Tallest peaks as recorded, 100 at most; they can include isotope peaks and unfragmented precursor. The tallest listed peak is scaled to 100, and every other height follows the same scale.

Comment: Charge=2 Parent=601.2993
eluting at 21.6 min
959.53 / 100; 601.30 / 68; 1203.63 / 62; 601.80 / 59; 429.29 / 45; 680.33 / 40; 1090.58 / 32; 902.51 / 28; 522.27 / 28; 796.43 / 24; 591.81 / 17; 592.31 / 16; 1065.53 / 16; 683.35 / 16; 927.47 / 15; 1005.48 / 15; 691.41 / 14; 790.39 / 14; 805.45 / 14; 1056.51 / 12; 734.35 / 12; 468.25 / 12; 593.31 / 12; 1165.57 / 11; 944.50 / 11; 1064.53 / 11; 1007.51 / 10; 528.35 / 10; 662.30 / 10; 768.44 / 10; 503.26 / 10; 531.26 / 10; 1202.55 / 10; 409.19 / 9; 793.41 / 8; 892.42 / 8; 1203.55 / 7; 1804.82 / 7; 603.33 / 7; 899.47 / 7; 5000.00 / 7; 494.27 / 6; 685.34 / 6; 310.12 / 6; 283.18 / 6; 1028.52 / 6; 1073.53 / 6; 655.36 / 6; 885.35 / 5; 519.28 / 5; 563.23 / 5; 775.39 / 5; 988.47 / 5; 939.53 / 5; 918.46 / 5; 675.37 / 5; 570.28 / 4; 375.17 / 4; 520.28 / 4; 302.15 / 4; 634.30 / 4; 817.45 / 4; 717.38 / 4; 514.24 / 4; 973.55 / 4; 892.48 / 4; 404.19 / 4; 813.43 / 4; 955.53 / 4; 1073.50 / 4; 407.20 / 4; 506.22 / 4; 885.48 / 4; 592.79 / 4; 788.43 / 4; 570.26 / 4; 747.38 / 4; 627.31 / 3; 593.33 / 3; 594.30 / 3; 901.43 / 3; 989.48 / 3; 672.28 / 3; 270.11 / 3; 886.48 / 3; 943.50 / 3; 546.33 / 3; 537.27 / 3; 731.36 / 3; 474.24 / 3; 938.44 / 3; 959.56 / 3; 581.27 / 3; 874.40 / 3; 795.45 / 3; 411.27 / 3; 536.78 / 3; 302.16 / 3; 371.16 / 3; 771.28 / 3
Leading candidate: HGDVLPDGTYK
Reliability: near certain, 99%
Molecular formula: C53H80N14O18
Matched intensity: 27%
Bonds covered: 7 of 10
Neutral mass: 1200.584 Da
Residues whose order the peaks leave open: P6-D7, G8-T9, Y10-K11
Fragment annotation: b3 310.12, b4 409.19, y4 468.25, a5 494.27, b5 522.27, prec-NH3++ 592.79, prec++ 601.30, prec++ isotope 601.80, y6 680.33, b7 734.35, y7-H2O 775.39, y7 793.41, b9-H2O 874.40, b9 892.42, y8 892.48, y9 1007.51, y10 1064.53

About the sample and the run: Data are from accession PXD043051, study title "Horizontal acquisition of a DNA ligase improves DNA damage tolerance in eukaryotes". The sample analysed here came from Adineta vaga. Conditions of this sample: material: whole animal soluble protein extract. The proteins underwent trypsin digestion. Instrument for these spectra: timsTOF Pro.